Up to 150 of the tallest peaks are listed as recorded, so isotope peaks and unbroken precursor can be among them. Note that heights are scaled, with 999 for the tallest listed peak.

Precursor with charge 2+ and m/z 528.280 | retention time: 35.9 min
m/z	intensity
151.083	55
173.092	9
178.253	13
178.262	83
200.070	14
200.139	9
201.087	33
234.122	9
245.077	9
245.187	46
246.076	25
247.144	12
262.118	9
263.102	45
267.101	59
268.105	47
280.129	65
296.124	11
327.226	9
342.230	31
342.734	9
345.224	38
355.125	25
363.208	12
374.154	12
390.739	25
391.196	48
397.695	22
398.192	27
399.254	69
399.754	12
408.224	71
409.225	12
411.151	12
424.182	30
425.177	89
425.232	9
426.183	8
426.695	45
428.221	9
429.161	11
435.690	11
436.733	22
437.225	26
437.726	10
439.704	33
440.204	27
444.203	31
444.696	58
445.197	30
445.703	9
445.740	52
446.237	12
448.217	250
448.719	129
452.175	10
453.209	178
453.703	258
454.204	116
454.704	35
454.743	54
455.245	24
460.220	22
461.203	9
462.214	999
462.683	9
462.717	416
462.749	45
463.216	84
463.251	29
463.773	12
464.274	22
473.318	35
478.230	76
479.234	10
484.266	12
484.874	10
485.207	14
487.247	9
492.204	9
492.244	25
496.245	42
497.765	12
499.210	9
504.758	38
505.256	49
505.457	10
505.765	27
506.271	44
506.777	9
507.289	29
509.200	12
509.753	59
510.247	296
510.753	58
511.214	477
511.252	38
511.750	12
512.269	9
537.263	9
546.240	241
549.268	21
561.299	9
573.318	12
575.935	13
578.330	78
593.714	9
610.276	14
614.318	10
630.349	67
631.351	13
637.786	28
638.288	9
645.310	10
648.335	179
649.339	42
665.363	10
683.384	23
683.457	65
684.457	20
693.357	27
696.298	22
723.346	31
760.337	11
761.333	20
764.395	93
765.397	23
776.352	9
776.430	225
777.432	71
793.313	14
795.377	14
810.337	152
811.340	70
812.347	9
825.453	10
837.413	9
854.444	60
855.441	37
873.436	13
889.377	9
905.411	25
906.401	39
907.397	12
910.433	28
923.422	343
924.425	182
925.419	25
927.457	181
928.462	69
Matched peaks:
y(2)-H2O: 262.12
y(2)-NH3: 263.10
y(2): 280.13
y(3)-NH3: 391.20
y(3): 408.22
y(3) isotope: 409.23
b(8)-H2O++: 436.73
b(8)-NH3++: 437.23
b(8)-NH3++ isotope: 437.73
b(8)++: 445.74
b(8)++ isotope: 446.24
b(4)-H2O: 460.22
b(4)-NH3: 461.20
b(4): 478.23
b(4) isotope: 479.23
y(4): 507.29
b(5): 549.27
y(5)-NH3: 561.30
y(5): 578.33
b(6): 648.34
b(6) isotope: 649.34
y(6): 693.36
y(7): 764.40
y(7) isotope: 765.40
b(7): 776.43
b(7) isotope: 777.43
y(8)-NH3: 910.43
y(8): 927.46
y(8) isotope: 928.46
Possible sequences:
  KYADAVKNF - 99%
Explained intensity: 19%; Bond coverage: 8 of 8; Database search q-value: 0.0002; Protein match: Ras GTPase-activating protein 3 (RASA3, Q14644); Position in protein: 549-557; Protein's organism: Homo sapiens; Precursor neutral mass: 1054.545 Da
Probably co-isolated: AESHPSSNLL [z=2] - b(2) 201.09, y(2) 245.19, b(4) 425.18, y(6) 630.35, b(7) 696.30, b(8) 810.34, b(9) 923.42

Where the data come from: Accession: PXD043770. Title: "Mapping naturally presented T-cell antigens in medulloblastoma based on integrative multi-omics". The sample is from Homo sapiens. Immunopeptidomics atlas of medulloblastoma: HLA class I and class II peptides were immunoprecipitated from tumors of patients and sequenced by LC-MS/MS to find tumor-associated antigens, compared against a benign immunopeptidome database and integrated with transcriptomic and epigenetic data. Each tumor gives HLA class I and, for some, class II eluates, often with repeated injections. Protease digestion: not performed. MS/MS on Orbitrap Fusion Lumos, fragmentation by CID.